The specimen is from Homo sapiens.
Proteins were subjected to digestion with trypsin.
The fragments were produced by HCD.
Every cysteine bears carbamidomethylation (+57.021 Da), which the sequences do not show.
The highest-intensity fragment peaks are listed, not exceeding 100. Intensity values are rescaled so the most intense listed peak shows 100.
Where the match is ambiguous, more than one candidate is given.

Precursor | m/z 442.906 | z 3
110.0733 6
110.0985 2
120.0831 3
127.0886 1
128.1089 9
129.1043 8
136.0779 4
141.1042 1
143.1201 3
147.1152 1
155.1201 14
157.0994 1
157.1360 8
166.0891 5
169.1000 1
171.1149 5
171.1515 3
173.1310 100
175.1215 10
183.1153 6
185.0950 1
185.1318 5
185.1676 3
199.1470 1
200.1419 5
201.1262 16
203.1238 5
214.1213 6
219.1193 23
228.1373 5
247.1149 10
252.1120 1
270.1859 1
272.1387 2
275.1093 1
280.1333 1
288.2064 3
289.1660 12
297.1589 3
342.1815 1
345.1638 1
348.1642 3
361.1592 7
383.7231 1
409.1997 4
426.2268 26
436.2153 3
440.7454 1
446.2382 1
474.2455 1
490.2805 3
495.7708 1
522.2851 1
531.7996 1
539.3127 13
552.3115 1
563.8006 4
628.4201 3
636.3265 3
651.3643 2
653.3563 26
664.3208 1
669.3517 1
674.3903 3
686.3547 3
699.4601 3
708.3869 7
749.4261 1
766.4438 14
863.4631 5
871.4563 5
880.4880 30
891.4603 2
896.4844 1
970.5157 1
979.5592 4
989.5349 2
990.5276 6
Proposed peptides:
  TVM[Oxidation]VNLNIHNR - secure
Mods: oxidation on M3
Matched intensity: 71%
Bond coverage: 9 of 10
Source protein: Interleukin-17A (IL17A, Q16552)
Species: Homo sapiens
Observed mass: 1325.696 Da
Stretches of unproven order: T1-V2
Labelled peaks: 175.12 y1, 289.17 y2, 426.23 y3, 539.31 y4, 653.36 y5, 766.44 y6, 383.72 y6 2+, 880.49 y7, 440.75 y7 2+, 979.56 y8, 490.28 y8 2+, 563.80 y9 2+, 201.13 b2, 348.16 b3, 272.14 y2-NH3, 409.20 y3-NH3, 522.29 y4-NH3, 636.33 y5-NH3, 863.46 y7-NH3, 531.80 y9-CH4SO 2+, 183.12 b2-H2O, 173.13 a2, 200.14 internal NL-CO, 214.12 internal VN, 219.12 internal VM[Oxidation]-CO, 228.14 internal NL, 247.11 internal VM[Oxidation], 252.11 internal HN, 342.18 internal NLN, 361.16 internal M[Oxidation]VN, 474.25 internal M[Oxidation]VNL, 110.07 immonium H